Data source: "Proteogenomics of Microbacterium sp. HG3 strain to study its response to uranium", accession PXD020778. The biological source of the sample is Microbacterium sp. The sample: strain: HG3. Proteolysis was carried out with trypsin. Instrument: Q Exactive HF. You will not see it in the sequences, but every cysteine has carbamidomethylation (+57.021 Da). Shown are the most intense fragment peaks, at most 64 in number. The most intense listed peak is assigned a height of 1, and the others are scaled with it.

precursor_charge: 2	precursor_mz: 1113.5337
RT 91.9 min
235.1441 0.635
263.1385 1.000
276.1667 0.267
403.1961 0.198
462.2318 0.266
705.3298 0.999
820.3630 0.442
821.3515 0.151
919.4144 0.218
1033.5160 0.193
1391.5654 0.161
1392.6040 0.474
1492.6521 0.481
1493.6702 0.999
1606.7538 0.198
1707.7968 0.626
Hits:
1. YVVSATLTEDDLVDGWGETR - 90%
Modifications: none
Theoretical neutral mass: 2225.0488 Da
Precursor mass error: +1.8 ppm
Cleavages seen: 7 of 19
Measured neutral mass: 2225.053 Da
Order taken from the database: Y1-V2, V3-L7, T8-L12, G15-W16, G17-E18, T19-R20
Peak identities:
ion	m/z
b_2	263.1385
y_6	705.3298
a_2	235.1441
y_13	1492.6521
y_7	820.3630
y_2	276.1667
y_4	462.2318
y_8	919.4144